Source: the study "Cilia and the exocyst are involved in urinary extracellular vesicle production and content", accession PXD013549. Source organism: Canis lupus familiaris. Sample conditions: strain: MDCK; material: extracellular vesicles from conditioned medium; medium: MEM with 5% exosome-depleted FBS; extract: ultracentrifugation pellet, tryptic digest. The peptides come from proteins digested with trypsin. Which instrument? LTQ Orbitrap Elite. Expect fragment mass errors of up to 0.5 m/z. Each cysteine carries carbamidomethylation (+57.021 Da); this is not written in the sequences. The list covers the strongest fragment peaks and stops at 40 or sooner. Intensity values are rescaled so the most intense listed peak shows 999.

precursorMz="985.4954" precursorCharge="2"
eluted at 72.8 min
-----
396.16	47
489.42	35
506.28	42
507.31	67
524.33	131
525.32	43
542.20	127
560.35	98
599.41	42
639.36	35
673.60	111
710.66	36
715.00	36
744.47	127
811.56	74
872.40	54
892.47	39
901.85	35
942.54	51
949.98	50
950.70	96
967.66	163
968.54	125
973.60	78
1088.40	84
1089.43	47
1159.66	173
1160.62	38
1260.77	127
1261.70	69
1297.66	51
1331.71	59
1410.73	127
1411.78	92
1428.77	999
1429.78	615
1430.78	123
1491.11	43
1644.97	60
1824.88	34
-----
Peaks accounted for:
396.16: b(5)-H2O
489.42: y(4)
524.33: b(6)-H2O
542.20: b(6)
560.35: y(5)
639.36: b(7)
673.60: y(6)
715.00: y(14) 2+
744.47: y(7)
811.56: b(9)
872.40: y(8)
892.47: y(18)-H2O 2+
949.98: y(19) 2+
973.60: y(9)
1159.66: y(11)
1160.62: y(11) iso1
1260.77: y(12)
1261.70: y(12) iso1
1297.66: b(14)
1331.71: y(13)
1410.73: b(15)
1428.77: y(14)
1429.78: y(14) iso1
Call: APSASQPATADTQAIADQVK [almost certain, 99%]
Modifications: none
Monoisotopic mass: 1968.9752 Da
Precursor mass error: +0.5 ppm
Share of listed intensity explained: 74%
Cleavages seen: 11 of 19
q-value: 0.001
Precursor neutral mass: 1968.976 Da